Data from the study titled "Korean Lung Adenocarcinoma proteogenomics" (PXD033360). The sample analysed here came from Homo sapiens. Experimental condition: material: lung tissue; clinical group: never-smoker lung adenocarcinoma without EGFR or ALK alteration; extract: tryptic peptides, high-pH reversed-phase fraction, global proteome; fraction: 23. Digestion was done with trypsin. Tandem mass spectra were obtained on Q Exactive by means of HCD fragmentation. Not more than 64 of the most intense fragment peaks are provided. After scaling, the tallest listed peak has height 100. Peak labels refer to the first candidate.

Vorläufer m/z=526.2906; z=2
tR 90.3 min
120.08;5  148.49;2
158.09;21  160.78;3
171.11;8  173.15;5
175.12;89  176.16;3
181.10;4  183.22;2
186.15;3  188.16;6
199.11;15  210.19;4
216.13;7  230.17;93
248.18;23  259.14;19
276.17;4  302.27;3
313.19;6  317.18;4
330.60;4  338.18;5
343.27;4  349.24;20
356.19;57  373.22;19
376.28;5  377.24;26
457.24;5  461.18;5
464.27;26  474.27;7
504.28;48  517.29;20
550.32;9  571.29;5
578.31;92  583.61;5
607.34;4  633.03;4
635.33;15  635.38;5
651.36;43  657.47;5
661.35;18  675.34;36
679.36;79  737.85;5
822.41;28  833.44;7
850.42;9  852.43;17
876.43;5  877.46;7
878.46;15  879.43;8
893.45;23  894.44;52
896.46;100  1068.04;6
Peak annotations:
- 230.17: tag ion
- 578.31: b3
- 175.12: y1
- 679.36: b4
- 356.19: y3-NH3
- 651.36: a4
- 675.34: y6
- 464.27: b2
- 377.24: b1
- 158.09: y1-NH3
- 349.24: a1
- 517.29: p-H2O²⁺
- 259.14: y2-NH3
- 373.22: y3
- 661.35: b4-H2O
- 199.11: int TP
- 550.32: a3
- 171.11: int TP-CO
- 474.27: y4
- 877.46: b6
- 120.08: Imm-F
- 457.24: y4-NH3
- 571.29: y5-NH3
- 276.17: y2
- 181.10: int TP-H2O
Proposed sequence: [TMT6plex]-FSNTPTR
Assignment confidence: near certain, 99%
Modifications: a TMT 6/10/11-plex tag on the N-terminus; Theoretical neutral mass: 1050.5661 Da; Mass error: +0.5 ppm; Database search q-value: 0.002; From protein: Collagen alpha-3(VI) chain (COL6A3, P12111); Location: 2515-2521; Neutral mass: 1050.567 Da